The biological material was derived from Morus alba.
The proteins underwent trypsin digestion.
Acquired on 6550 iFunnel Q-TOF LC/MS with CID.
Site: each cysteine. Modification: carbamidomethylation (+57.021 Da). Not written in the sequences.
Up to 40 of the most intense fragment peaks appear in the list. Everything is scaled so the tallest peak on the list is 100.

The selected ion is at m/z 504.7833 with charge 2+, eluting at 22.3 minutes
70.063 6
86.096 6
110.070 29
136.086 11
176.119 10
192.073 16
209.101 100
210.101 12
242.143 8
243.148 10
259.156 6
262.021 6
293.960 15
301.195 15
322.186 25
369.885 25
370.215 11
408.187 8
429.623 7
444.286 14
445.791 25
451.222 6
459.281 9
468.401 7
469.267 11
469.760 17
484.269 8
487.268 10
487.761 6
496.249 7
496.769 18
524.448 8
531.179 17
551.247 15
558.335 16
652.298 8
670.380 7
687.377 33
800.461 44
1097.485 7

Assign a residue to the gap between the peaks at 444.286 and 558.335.
The match is asparagine (N): gap 114.049, residue mass 114.043.

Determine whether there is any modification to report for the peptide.
No modification to report.

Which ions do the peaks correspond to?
{"y4": 444.286, "y5 +N": 558.335, "y6 +E": 687.377, "y7 +L": 800.461, "y8²⁺ +H": 469.267, "b2 +AH": 209.101, "b3 +L": 322.186, "b4 +E": 451.222, "imm L/I": 86.096, "imm H": 110.070}

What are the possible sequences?
AHLENGVLR
Reliability: 99%